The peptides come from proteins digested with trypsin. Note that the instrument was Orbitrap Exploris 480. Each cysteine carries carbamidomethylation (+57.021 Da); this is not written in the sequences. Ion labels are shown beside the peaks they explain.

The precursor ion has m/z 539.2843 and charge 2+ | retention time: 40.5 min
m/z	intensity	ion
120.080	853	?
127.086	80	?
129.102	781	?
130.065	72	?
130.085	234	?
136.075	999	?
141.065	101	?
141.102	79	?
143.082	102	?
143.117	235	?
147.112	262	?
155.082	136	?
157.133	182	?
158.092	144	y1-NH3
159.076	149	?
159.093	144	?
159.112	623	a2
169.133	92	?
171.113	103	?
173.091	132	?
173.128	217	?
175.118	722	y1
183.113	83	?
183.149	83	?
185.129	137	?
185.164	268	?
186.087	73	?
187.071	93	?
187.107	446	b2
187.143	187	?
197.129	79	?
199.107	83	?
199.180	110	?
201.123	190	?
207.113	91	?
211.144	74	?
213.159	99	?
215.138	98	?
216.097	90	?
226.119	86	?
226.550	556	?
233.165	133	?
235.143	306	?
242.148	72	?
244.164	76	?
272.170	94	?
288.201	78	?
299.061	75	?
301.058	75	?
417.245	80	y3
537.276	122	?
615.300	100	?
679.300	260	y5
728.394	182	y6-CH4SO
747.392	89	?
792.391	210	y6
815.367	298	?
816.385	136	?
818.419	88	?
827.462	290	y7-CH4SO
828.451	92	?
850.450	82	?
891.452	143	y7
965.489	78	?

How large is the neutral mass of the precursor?
Neutral mass = 2 × (m/z − 1.00728) = 1076.554 Da.

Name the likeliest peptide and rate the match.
{"SVVIM[+15.9949]DIER": "99%"}

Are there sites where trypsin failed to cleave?
No missed sites.

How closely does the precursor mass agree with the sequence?
The m/z calculates to 539.2841, so the error is +0.4 ppm.